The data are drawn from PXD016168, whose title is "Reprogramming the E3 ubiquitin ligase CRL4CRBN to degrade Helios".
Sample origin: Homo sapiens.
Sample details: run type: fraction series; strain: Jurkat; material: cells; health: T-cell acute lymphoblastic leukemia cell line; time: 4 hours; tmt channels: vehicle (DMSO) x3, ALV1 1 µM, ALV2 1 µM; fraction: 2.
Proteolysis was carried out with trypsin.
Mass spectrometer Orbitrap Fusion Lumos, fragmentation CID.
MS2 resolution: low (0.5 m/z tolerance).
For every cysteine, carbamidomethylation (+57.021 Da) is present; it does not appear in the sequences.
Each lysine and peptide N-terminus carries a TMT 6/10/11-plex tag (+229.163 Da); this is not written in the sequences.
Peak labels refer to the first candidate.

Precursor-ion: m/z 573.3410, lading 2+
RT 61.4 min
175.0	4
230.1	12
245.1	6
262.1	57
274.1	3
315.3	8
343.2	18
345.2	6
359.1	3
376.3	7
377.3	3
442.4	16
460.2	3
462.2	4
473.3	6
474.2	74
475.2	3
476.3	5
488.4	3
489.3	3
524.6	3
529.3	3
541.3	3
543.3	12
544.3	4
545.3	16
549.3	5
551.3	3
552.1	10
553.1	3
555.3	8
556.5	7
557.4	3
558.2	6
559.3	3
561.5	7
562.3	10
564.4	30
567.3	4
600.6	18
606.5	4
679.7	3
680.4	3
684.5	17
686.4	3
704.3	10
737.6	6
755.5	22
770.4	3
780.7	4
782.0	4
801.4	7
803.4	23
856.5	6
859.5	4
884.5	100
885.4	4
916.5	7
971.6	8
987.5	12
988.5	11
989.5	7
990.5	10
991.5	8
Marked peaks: 175.0 [y1+] | 262.1 [y2+] | 462.2 [y4+] | 704.3 [y6+] | 803.4 [y7+] | 343.2 [b1+] | 442.4 [b2+] | 684.5 [b4+] | 755.5 [b5+] | 884.5 [b6+] | 971.6 [b7+] | 245.1 [y2-NH3+] | 558.2 [y5-NH3+] | 686.4 [y6-H2O+] | 315.3 [a1+] | 543.3 [a3+] | 856.5 [a6+] | 564.4 [p-H2O++] | 559.3 [y5-NH3+ isotope] | 885.4 [b6+ isotope]
Proposed sequence: LVEIAESR - 0.98
Mods: only the fixed ones
Molecular formula: C47[13C]4H89N12[15N]O16
Precursor mass error: +1.7 ppm
Species: Homo sapiens
Observed mass: 1144.667 Da